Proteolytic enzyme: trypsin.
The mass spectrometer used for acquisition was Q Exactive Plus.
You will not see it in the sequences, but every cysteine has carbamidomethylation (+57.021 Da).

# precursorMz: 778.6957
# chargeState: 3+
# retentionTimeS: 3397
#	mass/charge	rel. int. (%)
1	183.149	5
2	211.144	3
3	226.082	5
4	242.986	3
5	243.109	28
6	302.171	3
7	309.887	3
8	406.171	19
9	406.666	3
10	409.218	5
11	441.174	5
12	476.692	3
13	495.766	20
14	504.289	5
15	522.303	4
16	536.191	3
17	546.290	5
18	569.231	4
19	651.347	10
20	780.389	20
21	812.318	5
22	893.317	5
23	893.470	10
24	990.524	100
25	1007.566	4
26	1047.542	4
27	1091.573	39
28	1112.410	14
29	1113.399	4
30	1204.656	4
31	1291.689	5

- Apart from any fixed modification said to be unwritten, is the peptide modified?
  No.

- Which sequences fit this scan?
  NQYYGGECASITPLEELFSR - high, 99%

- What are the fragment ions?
  int PL-28 (183.149) | int PL (211.144) | b2-17 (226.082) | b2 (243.109) | int SIT (302.171) | b3 (406.171) | y3 (409.218) | int YYGG (441.174) | y8(2+) (495.766) | y4-18 (504.289) | y4 (522.303) | y9(2+) (546.290) | b4 (569.231) | y5 (651.347) | y6 (780.389) | b7 (812.318) | y7 (893.470) | y8 (990.524) | y9 (1091.573) | b10-18 (1112.410) | b10-17 (1113.399) | y10 (1204.656) | y11 (1291.689)

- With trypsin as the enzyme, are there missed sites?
  The peptide contains none.

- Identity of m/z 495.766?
  At m/z 495.766: y8(2+), corresponding to the last 8 residues (PLEELFSR), charge 2+.

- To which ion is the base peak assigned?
  The signal at m/z 990.524 corresponds to y8, namely the last 8 residues (PLEELFSR), charge 1+.